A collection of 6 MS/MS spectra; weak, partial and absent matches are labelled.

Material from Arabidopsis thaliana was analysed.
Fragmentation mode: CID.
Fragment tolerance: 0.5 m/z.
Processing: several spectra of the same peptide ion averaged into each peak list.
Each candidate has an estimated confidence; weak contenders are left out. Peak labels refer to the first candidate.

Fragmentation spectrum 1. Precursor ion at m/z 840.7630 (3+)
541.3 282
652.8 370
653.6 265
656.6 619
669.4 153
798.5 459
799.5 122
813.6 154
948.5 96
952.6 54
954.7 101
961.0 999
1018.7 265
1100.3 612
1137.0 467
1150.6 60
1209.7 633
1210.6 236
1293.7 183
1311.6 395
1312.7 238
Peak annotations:
669.4,y5
798.5,y6 +E
1311.6,y11
656.6,y11²⁺
541.3,b7²⁺
1209.7,b8 +Q
1100.3,b17²⁺
1293.7,y11-H2O
961.0,b15-H2O²⁺
799.5,y6 iso1
1210.6,b8 iso1
1312.7,y11 iso1
Top hit: (itraq8)-YWLSVGAQPTDTVESM(ox)LFR
How sure: 0.60

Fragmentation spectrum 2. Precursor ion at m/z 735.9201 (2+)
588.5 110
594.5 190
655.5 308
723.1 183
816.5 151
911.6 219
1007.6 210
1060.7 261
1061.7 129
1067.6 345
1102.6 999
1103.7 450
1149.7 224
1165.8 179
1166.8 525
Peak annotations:
1067.6,y9
1102.6,b7
1103.7,b7 iso1
Top hit: (itraq8)-VNVAEERPPR
How sure: 0.60

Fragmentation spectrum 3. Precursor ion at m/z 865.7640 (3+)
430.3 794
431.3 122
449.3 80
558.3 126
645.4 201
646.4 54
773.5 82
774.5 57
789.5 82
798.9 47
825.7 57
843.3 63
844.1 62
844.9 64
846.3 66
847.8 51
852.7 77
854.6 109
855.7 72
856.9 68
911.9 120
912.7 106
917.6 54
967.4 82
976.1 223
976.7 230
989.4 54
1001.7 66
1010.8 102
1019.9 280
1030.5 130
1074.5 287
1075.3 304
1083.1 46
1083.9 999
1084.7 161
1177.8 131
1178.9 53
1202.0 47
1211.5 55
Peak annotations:
430.3,y4
558.3,y5 +Q
645.4,y6 +S
773.5,y7 +Q
449.3,b2 +(itraq8)-GS
789.5,b6
917.6,b7 +Q
1030.5,b8 +I
1177.8,b9 +F
911.9,b15²⁺
976.1,b16²⁺ +Q
1019.9,b17²⁺ +S
1083.9,b18²⁺ +Q
1202.0,b21-H2O²⁺
1074.5,y20²⁺ or b18-H2O²⁺
646.4,y6 iso1
1178.9,b9 iso1
Top hit: (itraq8)-GSPGSVQIFGC(cam)GEELQSQPSAR
How sure: 0.90
Modified residues: an iTRAQ 8-plex tag on the N-terminus and carbamidomethylation on C11
Bond coverage: 9 of 21

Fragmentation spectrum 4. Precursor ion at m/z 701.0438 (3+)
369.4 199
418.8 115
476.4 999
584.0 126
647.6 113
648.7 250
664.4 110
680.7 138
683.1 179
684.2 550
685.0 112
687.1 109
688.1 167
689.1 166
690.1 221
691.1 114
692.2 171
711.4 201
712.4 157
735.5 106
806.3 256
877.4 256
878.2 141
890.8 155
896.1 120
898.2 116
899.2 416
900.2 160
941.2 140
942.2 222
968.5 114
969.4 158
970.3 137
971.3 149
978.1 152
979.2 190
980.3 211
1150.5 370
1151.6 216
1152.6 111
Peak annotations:
664.4,y5
735.5,y6 +A
806.3,y7 +A
1150.5,y10 +TNE
683.1,y12²⁺ +VD
369.4,b1²⁺ +(itraq8)-K(itraq8)
418.8,b2²⁺ +V
476.4,b3²⁺ +D
584.0,b5²⁺ +TN
648.7,b6²⁺ +E
684.2,b7²⁺ +A
899.2,b11²⁺
1151.6,y10 iso1
Top hit: (itraq8)-K(itraq8)VDTNEAASC(cam)LER
How sure: 0.99
Modified residues: an iTRAQ 8-plex tag on the N-terminus, an iTRAQ 8-plex tag on K1 and carbamidomethylation on C10
Bond coverage: 8 of 12
Protein match: Alpha-soluble NSF attachment protein 2 (ASNAP2, Q9SPE6)
Species: Arabidopsis thaliana

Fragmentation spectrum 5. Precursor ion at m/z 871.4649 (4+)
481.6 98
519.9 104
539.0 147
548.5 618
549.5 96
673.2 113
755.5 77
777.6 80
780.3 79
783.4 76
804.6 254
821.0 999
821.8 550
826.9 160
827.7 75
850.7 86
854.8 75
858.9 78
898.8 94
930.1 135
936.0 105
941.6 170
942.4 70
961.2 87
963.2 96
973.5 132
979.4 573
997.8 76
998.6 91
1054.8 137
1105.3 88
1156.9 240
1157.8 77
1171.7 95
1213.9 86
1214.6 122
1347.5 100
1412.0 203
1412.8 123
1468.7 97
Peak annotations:
548.5,y2 +PK(itraq8)
961.2,y14²⁺
1156.9,y17²⁺ +PMY
1214.6,y18²⁺ +D
1171.7,b8
997.8,b15²⁺
1054.8,b16²⁺ +L
1105.3,b17²⁺ +T
1347.5,b21²⁺
1412.0,b22²⁺ +E
1468.7,b23²⁺ +I
858.9,y12-H2O²⁺
549.5,y2 iso1
Top hit: (itraq8)-GVFSFTLDPMYGEFVLTQENIEIPK(itraq8)
How sure: 0.60

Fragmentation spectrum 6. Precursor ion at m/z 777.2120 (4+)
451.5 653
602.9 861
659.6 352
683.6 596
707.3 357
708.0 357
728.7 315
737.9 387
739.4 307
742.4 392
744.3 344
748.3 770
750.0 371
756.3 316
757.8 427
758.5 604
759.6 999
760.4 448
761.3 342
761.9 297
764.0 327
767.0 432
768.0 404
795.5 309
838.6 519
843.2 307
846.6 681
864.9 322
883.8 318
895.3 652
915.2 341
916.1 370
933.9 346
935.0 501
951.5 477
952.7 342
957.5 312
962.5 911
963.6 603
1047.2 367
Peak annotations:
451.5,y1 +K(itraq8)
883.8,y2 +K(itraq8)
895.3,y10²⁺
951.5,y11²⁺ +L
659.6,b10²⁺
846.6,b13²⁺ +INF
Top hit: (itraq8)-GDGLMLNQALINFGLTFLK(itraq8)K(itraq8)
How sure: 0.90
Modified residues: an iTRAQ 8-plex tag on the N-terminus, an iTRAQ 8-plex tag on K19 and an iTRAQ 8-plex tag on K20
Bond coverage: 5 of 19
Protein match: Serine--tRNA ligase, cytoplasmic (At5g27470, Q39230)
Species: Arabidopsis thaliana